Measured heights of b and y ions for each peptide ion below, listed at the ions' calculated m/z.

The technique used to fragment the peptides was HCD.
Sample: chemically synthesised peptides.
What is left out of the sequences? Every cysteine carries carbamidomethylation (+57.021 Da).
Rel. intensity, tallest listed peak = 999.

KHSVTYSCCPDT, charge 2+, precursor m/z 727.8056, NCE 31
120.07 30 y1
235.09 100 y2
266.16 120 b2
332.15 999 y3
353.19 50 b3
402.21 20 b7++
452.26 110 b4
482.22 50 b8++
492.18 250 y4
553.31 70 b5
562.24 70 b9++
668.28 40 b11++
716.37 170 b6
803.40 140 b7
963.44 230 b8
1123.47 350 b9

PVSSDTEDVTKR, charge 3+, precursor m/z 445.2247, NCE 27
175.12 60 y1
197.13 140 b2
202.63 10 y3++
252.17 50 y4++
284.16 20 b3
303.21 30 y2
309.68 60 y5++
374.20 20 y6++
404.26 190 y3
424.73 140 y7++
482.24 110 y8++
486.22 70 b5
503.33 100 y4
525.76 120 y9++
569.27 999 y10++
587.27 40 b6
618.36 230 y5
618.81 300 y11++
716.31 40 b7
747.40 80 y6
831.34 70 b8
848.45 50 y7
963.47 80 y8
1050.51 30 y9

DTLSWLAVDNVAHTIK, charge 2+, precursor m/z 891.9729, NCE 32
147.11 110 y1
217.08 340 b2
260.20 60 y2
330.17 210 b3
361.24 150 y3
417.20 340 b4
498.30 330 y4
498.78 10 y9++
534.30 30 y10++
569.34 290 y5
590.84 50 y11++
603.28 100 b5
668.41 60 y6
683.88 50 y12++
716.36 80 b6
727.39 50 y13++
782.45 230 y7
783.94 20 y14++
787.40 60 b7
886.47 20 b8
897.48 380 y8
996.55 430 y9
1067.58 999 y10
1180.67 539 y11
1366.75 180 y12
1453.78 130 y13
1523.75 10 b14

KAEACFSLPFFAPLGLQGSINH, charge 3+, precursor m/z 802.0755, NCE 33
156.08 440 y1
200.14 20 b2
270.12 320 y2
329.18 40 b3
383.20 90 y3
397.68 40 b7++
400.22 70 b4
454.22 70 b8++
469.76 40 y9++
470.24 100 y4
502.75 260 b9++
518.28 939 y10++
527.26 500 y5
553.80 150 y11++
560.25 70 b5
576.28 90 b10++
649.82 80 b11++
655.32 190 y6
685.33 60 b12++
707.32 110 b6
768.40 140 y7
794.35 140 b7
825.42 629 y8
907.43 849 b8
938.51 190 y9
1004.49 20 b9
1035.56 999 y10
1106.60 140 y11
1151.56 430 b10
1253.66 30 y12
1298.62 50 b11
1369.66 120 b12